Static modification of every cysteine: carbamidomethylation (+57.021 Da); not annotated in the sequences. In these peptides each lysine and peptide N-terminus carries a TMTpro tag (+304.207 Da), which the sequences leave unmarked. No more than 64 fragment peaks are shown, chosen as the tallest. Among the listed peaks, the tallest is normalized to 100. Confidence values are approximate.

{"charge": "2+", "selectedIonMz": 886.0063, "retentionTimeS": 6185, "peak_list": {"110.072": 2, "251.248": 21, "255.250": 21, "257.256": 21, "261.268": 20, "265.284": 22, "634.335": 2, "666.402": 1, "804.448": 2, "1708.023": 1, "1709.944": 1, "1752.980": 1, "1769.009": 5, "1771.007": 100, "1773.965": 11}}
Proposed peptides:
1) DVDGLTSISAGK - 0.90
Mods: only the fixed ones
Elemental formula: C64[13C]14H133N15[15N]4O26
Theoretical neutral mass: 1770.0020 Da
Mass error: -2.2 ppm
Cleavages seen: 3 of 11
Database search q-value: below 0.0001
Measured neutral mass: 1769.998 Da
Explained peaks: 1771.01: p, 804.45: b5, 634.34: b3, 666.40: y4

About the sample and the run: Sample source (organism): Cricetulus griseus. Experimental condition: run type: fraction series; strain: CHO-K1 GS; material: cells; extract: tryptic peptides, high pH reversed-phase fraction; fraction: fraction 3. Digestion enzyme: trypsin. Mass spectrometer used: timsTOF Pro.